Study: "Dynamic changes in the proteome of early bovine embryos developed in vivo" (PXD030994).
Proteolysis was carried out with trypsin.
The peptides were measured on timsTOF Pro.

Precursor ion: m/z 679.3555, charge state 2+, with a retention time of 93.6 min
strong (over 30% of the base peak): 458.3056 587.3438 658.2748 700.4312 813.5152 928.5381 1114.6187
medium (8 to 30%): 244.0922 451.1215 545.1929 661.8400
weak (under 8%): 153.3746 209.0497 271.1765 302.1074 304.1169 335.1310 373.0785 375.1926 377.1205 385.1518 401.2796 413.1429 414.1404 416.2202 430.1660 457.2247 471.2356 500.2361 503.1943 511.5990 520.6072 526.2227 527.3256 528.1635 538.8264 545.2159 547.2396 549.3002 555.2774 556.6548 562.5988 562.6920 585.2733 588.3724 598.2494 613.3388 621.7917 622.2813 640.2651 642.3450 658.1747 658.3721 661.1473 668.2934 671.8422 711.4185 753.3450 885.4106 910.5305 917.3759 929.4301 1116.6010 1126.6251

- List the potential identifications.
  1. DQWDIIEGLIR, probability 99%

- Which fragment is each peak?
  b2: 244.0922
y2-NH3: 271.1765
y3: 401.2796
b3-NH3: 413.1429
b3: 430.1660
y4: 458.3056
b4-NH3: 528.1635
b4: 545.1929
y9-NH3 2+: 549.3002
y5: 587.3438
y10-NH3 2+: 613.3388
b5-H2O: 640.2651
b5: 658.2748
y6: 700.4312
b6-H2O: 753.3450
y7: 813.5152
y8-H2O: 910.5305
y8: 928.5381
y9: 1114.6187

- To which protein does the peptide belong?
  2,4-dienoyl-CoA reductase [(3E)-enoyl-CoA-producing], mitochondrial (DECR1, A0A3Q1LNW7), residues 314 to 324.

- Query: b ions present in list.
  b2, b3, b4 and b5.

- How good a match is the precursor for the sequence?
  The calculated m/z comes out at 679.3592, for an error of -5.4 ppm.